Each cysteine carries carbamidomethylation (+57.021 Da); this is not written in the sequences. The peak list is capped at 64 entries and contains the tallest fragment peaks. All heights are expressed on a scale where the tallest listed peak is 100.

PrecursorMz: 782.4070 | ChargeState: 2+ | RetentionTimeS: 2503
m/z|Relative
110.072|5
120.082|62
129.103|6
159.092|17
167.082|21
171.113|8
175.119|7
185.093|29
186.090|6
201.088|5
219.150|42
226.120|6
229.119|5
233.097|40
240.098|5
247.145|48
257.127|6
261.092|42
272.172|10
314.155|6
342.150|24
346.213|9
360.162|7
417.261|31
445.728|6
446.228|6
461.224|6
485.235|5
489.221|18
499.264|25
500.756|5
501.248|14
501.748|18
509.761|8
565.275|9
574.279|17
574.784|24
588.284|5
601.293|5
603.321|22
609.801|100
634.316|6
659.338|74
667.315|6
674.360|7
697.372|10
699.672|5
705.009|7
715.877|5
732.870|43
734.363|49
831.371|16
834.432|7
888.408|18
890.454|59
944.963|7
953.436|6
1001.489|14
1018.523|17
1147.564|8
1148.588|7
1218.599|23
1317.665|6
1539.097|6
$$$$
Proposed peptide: VFVAEQGVMADKNR (99%)
Chemical formula: C67H110N20O21S | Share of listed intensity explained: 66% | Backbone bonds with an ion: 10 of 13 | Taxon: Homo sapiens | Residues whose order the peaks leave open: G7-V8, A10-D11, K12-N13
Interpreted peaks:
m/z 609.80: y11++
m/z 659.34: y12++
m/z 120.08: immonium F
m/z 890.45: y8
m/z 734.36: y6
m/z 247.15: b2
m/z 732.87: y13++
m/z 219.15: a2
m/z 417.26: y3
m/z 574.78: y10++ M+1
m/z 1218.60: y11
m/z 603.32: y5
m/z 501.75: y9-NH3++ M+1
m/z 574.28: y10++
m/z 1018.52: y9
m/z 1001.49: y9-NH3
m/z 501.25: y9-NH3++
m/z 565.28: y10-H2O++
m/z 346.21: b3
m/z 171.11: internal VA
m/z 1147.56: b11
m/z 509.76: y9++
m/z 674.36: b6
m/z 175.12: y1
m/z 446.23: y8++ M+1
m/z 1317.67: y12
m/z 186.09: internal QG
m/z 445.73: y8++
m/z 201.09: internal AE
m/z 500.76: y9-H2O++
m/z 601.29: y11-NH3++

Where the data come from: The analysed material came from Homo sapiens. Fragmentation = HCD.